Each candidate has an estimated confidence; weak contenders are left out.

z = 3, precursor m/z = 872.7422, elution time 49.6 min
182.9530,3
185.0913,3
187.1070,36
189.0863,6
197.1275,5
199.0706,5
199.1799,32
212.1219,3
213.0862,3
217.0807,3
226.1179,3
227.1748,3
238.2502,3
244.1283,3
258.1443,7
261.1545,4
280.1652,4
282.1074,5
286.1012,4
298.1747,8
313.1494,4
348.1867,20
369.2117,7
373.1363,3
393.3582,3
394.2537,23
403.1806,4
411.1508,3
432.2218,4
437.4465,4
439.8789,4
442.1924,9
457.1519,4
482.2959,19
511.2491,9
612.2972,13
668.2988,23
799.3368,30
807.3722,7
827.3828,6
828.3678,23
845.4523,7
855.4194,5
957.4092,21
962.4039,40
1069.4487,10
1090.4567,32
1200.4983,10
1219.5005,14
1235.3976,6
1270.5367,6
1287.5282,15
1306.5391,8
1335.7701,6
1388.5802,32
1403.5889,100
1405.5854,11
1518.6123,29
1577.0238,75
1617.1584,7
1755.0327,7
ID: SVAPVTALSESSVTSDQESETYSNK
Est. probability: 90%
Also possible: -
Modified residues: none | Monoisotopic mass: 2615.2086 Da | Precursor mass error: -1.5 ppm | Backbone bonds with an ion: 11 of 24 | Measured neutral mass: 2615.205 Da
Ion assignments: [(261.1545, "y2"), (348.1867, "y3"), (511.2491, "y4"), (612.2972, "y5"), (828.3678, "y7"), (957.4092, "y8"), (1200.4983, "y10"), (1287.5282, "y11"), (1388.5802, "y12"), (187.1070, "b2"), (258.1443, "b3"), (244.1283, "y2-17"), (280.1652, "int PVT-18"), (298.1747, "int PVT"), (369.2117, "int APVT"), (373.1363, "int DQE"), (403.1806, "int ESSV"), (482.2959, "int PVTAL")]

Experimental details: The sample comes from Schistosoma mansoni. Sample conditions: material: esophageal fragment of adult worm; time: adult, 45 days after mouse infection. enzyme=trypsin. Tandem mass spectra were obtained on Q Exactive HF.